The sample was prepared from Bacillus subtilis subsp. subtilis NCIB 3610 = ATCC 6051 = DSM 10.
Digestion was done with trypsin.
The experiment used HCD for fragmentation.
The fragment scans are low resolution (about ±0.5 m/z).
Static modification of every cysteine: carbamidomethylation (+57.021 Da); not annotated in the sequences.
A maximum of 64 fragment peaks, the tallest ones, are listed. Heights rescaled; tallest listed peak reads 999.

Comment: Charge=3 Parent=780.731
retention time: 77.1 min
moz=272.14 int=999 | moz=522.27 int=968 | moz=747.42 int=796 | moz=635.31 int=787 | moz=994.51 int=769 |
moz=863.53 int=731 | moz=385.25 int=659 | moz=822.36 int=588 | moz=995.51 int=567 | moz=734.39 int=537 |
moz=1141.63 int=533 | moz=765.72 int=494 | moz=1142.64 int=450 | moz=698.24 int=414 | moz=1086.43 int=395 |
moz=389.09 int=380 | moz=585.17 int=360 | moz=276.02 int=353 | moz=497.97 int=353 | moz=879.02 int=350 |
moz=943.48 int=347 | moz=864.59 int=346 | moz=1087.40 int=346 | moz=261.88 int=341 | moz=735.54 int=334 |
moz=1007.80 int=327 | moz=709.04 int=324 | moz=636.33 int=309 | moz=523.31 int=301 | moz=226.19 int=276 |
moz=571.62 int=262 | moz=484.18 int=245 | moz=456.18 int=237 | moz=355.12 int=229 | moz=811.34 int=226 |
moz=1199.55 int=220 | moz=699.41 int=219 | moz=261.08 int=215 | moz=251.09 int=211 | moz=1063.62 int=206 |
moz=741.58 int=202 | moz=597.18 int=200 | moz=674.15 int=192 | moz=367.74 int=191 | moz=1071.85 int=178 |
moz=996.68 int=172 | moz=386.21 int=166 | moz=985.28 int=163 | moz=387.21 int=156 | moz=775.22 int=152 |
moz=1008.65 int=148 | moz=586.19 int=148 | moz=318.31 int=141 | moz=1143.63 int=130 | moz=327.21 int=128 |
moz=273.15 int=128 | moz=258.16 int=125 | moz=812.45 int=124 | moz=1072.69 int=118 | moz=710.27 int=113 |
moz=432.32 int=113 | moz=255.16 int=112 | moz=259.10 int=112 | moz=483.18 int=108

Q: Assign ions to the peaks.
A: 255.16 y2-NH3; 272.14 y2; 318.31 y5^2; 327.21 b3; 367.74 y6^2; 385.25 y3; 386.21 y3 isotope; 432.32 y7^2; 456.18 b4; 497.97 y8^2; 522.27 y4; 523.31 y4 isotope; 571.62 y9^2; 585.17 b5; 586.19 b5 isotope; 635.31 y5; 636.33 y5 isotope; 674.15 b11^2; 698.24 b6; 699.41 b6 isotope; 734.39 y6; 735.54 y6 isotope; 765.72 y12^2; 811.34 b7; 812.45 b7 isotope; 822.36 y13^2; 863.53 y7; 864.59 y7 isotope; 943.48 y15^2; 994.51 y8; 995.51 y8 isotope; 1007.80 y16^2; 1071.85 y17^2; 1086.43 b9; 1087.40 b9 isotope; 1141.63 y9; 1142.64 y9 isotope; 1199.55 b10

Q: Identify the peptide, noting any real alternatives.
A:
1. TPQEEILCDLFMEVLHLPR (secure, 99%)

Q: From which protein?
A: Dimodular nonribosomal peptide synthase (dhbF, P45745), residues 2039 to 2057.